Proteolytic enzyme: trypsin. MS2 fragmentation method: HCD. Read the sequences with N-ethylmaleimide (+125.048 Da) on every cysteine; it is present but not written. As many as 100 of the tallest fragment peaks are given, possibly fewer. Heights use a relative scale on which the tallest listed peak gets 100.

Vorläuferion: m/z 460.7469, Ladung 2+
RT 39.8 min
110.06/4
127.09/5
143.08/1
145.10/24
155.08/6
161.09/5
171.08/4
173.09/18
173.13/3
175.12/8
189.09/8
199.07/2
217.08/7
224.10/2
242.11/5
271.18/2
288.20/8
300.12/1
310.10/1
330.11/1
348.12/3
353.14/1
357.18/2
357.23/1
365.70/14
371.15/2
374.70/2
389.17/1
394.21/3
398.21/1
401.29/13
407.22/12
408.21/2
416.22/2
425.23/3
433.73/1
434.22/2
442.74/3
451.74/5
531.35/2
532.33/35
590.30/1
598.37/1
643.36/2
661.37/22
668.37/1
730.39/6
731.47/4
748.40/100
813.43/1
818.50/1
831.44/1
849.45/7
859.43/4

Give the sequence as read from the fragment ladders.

With a charge of 2+, the precursor at m/z 460.7469 amounts to 919.479 Da as a neutral molecule.

With water plus a proton (19.018) as the starting point, the y ladder from the C-terminus reads:
y1 175.12: +156.10 = R
y2 288.20: +113.08 = L/I
y3 401.29: +113.09 = L/I
y4 532.33: +131.04 = M
y5 661.37: +129.04 = E
y6 748.40: +87.03 = S
y7 849.45: +101.05 = T
Last y ion to whole peptide (MH+): 71.04 = A

b ions, from the N-terminus, starting at a proton (1.007):
b2 173.09: +172.08 = a gap (could be A + T, in either order)
b4 389.17: +216.08 = a gap (could be D + T, or E + S, in either order)

ATSEMLLR matches; calculated mass 919.480 Da. The masses do not tell L from I, so that choice is not read from the ladders.

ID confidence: confident, 99%
Ion assignments:
y6	748.40
y4	532.33
a2	145.10
y5	661.37
b2	173.09
y6-H2O++	365.70
y3	401.29
int TS	189.09
y1	175.12
y2	288.20
y7	849.45
int SE	217.08
y6-H2O	730.39
b2-H2O	155.08
b3-H2O	242.11
parent-H2O++	451.74
int TS-CO	161.09
int TS-H2O	171.08
int SEM	348.12
y7++	425.23
y5-H2O	643.36
int SE-H2O	199.07
y6++	374.70
b4-H2O	371.15
y2-NH3	271.18
y7-H2O++	416.22
y7-H2O	831.44
int SEM-H2O	330.11
b4	389.17